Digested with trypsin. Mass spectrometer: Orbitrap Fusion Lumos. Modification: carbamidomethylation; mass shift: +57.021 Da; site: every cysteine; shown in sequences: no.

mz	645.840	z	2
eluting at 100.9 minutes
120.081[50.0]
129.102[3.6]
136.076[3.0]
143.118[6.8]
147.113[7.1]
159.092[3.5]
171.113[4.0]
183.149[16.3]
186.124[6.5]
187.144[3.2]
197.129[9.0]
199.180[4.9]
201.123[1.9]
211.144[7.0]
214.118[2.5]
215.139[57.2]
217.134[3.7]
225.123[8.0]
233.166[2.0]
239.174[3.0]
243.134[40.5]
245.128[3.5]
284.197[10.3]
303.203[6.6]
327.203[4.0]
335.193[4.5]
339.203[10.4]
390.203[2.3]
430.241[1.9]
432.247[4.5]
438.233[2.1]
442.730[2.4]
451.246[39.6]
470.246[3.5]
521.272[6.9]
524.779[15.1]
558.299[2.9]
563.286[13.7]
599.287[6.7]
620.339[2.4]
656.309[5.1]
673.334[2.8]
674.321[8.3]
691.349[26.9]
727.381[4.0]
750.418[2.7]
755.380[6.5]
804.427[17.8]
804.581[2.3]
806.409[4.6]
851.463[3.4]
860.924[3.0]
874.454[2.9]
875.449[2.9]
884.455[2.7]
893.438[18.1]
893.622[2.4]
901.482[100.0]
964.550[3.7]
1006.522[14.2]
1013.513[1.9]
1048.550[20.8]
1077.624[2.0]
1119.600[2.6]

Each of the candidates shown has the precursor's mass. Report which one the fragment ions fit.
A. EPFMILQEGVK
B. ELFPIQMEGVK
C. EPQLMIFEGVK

Chosen: B (ELFPIQMEGVK). In terms of matched b and y ions, the counts are 3 for A, 12 for B and 4 for C.

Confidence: 0.99
Ion assignments: 901.482 (y8), 215.139 (a2), 120.081 (immonium F), 243.134 (b2), 451.246 (y8^2), 691.349 (y6), 1048.550 (y9), 804.427 (y7), 183.149 (internal PI-CO), 524.779 (y9^2), 563.286 (y5), 339.203 (internal PIQ), 674.321 (y6-NH3), 225.123 (b2-H2O), 147.113 (y1), 211.144 (internal PI), 599.287 (internal PIQME), 303.203 (y3), 656.309 (internal PIQMEG), 432.247 (y4), 217.134 (internal FP-CO), 129.102 (y1-H2O), 470.246 (internal PIQM), 245.128 (internal FP), 673.334 (y6-H2O), 884.455 (y8-NH3), 442.730 (y8-NH3^2), 390.203 (b3)
Another precursor seems to contribute: NVLLTGATGFLGK, 2+, precursor 645.87. Ions: 214.118 (b2), 327.203 (b3), 750.418 (y8), 851.463 (y9), 964.550 (y10), 1077.624 (y11)